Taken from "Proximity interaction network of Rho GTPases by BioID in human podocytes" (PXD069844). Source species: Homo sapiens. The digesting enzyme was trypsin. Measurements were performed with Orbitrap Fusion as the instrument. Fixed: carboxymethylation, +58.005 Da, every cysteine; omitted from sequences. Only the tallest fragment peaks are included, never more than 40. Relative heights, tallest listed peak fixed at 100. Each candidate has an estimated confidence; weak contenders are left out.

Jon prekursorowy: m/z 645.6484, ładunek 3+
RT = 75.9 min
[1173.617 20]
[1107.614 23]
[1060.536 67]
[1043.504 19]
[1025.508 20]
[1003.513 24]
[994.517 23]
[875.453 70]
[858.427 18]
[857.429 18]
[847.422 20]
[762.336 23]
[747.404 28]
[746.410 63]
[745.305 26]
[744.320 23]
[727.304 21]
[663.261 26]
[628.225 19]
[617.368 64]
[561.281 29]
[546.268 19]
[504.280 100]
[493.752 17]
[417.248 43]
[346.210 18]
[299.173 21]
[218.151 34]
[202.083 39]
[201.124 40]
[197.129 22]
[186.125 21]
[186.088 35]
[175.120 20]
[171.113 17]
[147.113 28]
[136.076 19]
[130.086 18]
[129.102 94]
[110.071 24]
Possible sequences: {"SNSSSEAVLGQEELSAQAK": 0.99}
Modifications: none; Chemical formula: C78H131N23O34; Calculated monoisotopic mass: 1933.9229 Da; Bonds covered: 13 of 18; Organism: Homo sapiens
Peak labels:
ion	m/z
y1-H2O	129.102
y1-NH3	130.086
y1	147.113
AV internal	171.113
GQ internal	186.088
y2-NH3	201.124
b2	202.083
y2	218.151
LGQ internal	299.173
y3	346.210
y4	417.248
y9-NH3^2	493.752
y5	504.280
y6	617.368
b7	663.261
b8-H2O	744.320
b8-NH3	745.305
y7	746.410
b8	762.336
y8-NH3	858.427
y8	875.453
y9	1003.513
y10-NH3	1043.504
y10	1060.536
y11	1173.617